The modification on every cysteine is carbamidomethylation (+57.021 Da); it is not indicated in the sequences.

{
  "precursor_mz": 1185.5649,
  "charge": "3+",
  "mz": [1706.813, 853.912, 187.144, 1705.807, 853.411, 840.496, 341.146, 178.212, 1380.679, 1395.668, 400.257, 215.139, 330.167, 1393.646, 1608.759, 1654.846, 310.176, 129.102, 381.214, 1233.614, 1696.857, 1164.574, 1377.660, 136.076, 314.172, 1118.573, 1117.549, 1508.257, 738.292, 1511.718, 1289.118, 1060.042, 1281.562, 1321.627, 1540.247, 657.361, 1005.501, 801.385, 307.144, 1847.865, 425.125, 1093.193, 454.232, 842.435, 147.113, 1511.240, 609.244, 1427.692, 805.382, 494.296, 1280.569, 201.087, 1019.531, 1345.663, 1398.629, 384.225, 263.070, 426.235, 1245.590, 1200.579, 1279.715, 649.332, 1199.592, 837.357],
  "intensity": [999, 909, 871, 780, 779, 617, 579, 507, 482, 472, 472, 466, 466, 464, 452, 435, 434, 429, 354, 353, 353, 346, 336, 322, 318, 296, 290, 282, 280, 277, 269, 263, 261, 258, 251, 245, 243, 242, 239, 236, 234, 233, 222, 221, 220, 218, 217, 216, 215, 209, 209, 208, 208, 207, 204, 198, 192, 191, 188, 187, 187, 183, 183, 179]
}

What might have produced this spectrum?
TIDM[Oxidation]GPAVISM[Oxidation]HSPM[Oxidation]EITSKFDLYNAYLAYK (prob. 99%)

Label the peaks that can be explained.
{"129.102": "y1-18", "136.076": "imm. Y", "147.113": "y1", "187.144": "a2", "215.139": "b2", "310.176": "y2", "330.167": "b3", "381.214": "y3", "494.296": "y4", "657.361": "y5", "801.385": "b8", "842.435": "y7", "1005.501": "y8", "1233.614": "y10", "1345.663": "y23-64^2", "1377.660": "y23^2", "1380.679": "y11", "1511.240": "y26^2", "1511.718": "y26^2 M+1", "1696.857": "y14"}

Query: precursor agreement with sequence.
Calculation gives m/z 1185.5679, hence an error of -2.5 ppm.